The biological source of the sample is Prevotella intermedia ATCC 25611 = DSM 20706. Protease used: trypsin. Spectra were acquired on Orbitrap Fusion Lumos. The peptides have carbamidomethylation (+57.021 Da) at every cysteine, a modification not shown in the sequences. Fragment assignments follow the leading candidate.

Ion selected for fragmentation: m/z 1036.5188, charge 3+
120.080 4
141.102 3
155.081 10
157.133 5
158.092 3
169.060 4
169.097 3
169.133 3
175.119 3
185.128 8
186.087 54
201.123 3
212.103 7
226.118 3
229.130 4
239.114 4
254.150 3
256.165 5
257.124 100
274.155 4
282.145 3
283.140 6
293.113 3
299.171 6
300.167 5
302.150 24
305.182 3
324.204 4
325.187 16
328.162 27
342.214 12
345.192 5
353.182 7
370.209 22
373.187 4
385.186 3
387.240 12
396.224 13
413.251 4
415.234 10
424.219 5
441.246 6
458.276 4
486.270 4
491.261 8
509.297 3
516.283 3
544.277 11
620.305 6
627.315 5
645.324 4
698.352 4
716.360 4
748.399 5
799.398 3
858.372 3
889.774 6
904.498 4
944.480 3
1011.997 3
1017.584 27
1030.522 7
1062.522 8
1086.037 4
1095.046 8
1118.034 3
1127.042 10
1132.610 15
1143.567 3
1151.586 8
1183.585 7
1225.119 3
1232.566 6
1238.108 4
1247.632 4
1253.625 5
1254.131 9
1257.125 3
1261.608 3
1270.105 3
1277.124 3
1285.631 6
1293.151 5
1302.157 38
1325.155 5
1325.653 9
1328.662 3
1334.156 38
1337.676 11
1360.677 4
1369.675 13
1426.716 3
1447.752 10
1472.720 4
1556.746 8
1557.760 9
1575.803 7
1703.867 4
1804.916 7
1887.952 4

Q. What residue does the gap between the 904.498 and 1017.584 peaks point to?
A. The gap is 113.086, which matches leucine or isoleucine (L/I), residue mass 113.084.

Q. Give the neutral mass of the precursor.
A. Computed: 3106.535 Da. Method: (m/z − 1.00728) × 3.

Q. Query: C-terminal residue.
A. It is lysine (K).

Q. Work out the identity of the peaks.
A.
257.12	b3
186.09	b2
1302.16	y23-CH4SO^2+
1334.16	y23^2+
1017.58	y8
302.15	PGF internal
370.21	b4
1132.61	y9
1369.68	y24^2+
342.21	a4
1337.68	y24-CH4SO^2+
544.28	PGFIE internal
1127.04	y19^2+
155.08	PG internal
1447.75	y12
415.23	PGFI internal
1325.65	y23-NH3^2+
1254.13	y22-CH4SO^2+ isotope
491.26	y4
1062.52	y18^2+
1095.05	y19-CH4SO^2+
185.13	AI internal
1151.59	y20-CH4SO^2+
1804.92	y15
1575.80	y13
1183.59	y20^2+
353.18	b4-NH3
1030.52	precursor-H2O^3+
1285.63	y22^2+
299.17	NAI internal
620.31	y5
441.25	b5
157.13	AI-CO internal
1253.63	y22-CH4SO^2+
256.17	AIA internal
1325.16	y23-H2O^2+
748.40	y6
424.22	b5-NH3
413.25	a5
120.08	imm(F)
373.19	APGF internal
904.50	y7
169.06	b2-NH3
645.32	PGFIET internal
1887.95	y16-CH4SO
1472.72	b27-NH3^2+
229.13	a3
1360.68	y24-H2O^2+
239.11	b3-H2O
1703.87	y14
1247.63	y10
226.12	APG internal
169.10	AP internal
1118.03	y19-H2O^2+
201.12	LS internal
1257.13	y21^2+
158.09	a2
1225.12	y21-CH4SO^2+
509.30	y8^2+
1277.12	y22-NH3^2+
1012.00	y17^2+
141.10	AP-CO internal
305.18	y3

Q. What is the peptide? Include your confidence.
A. ANAIAPGFIETAM[Oxidation]TQQLSDDIRKEWASK - very high

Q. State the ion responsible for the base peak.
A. mz=257.124; ion=b3; description=the first 3 residues (ANA), charge 1+